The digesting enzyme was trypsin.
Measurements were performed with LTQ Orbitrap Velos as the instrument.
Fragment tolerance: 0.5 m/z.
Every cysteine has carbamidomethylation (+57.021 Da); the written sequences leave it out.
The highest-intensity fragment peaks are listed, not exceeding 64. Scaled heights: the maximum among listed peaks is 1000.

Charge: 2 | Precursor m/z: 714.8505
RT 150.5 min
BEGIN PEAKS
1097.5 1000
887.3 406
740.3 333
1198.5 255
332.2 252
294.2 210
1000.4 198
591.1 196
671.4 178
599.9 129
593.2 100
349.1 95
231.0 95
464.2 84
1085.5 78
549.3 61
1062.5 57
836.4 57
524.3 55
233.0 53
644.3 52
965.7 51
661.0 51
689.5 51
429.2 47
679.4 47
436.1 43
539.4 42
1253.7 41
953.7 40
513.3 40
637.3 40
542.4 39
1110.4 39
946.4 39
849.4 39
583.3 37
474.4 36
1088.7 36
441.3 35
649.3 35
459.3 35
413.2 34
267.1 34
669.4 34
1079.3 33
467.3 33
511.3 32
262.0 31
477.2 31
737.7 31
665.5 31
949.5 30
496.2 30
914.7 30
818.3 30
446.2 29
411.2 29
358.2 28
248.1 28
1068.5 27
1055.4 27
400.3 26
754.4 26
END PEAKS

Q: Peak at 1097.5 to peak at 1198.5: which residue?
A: For a gap of 101.0, the match is threonine (T), with residue mass 101.0.

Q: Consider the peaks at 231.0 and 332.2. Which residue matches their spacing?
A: Spacing 101.2 -> threonine (T), residue mass 101.0.

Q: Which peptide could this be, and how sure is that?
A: VMTPLFFEDSSR [very high, 99%]

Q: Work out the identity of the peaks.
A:
- 231.0: b2
- 262.0: y2
- 332.2: b3
- 349.1: y3
- 411.2: b4-H2O
- 429.2: b4
- 446.2: y4-H2O
- 464.2: y4
- 524.3: b5-H2O
- 542.4: b5
- 549.3: y9++
- 593.2: y5
- 599.9: y10++
- 671.4: b6-H2O
- 689.5: b6
- 740.3: y6
- 818.3: b7-H2O
- 836.4: b7
- 887.3: y7
- 1000.4: y8
- 1062.5: b9-H2O
- 1097.5: y9
- 1198.5: y10

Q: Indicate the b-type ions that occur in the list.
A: b2, b3, b4, b5, b6 and b7.

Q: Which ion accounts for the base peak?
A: The identity of the m/z 1097.5 peak is y9: the last 9 residues (PLFFEDSSR), charge 1+.

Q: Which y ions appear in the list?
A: y2, y3, y4, y5, y6, y7, y8, y9 and y10.

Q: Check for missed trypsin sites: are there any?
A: Count: 0.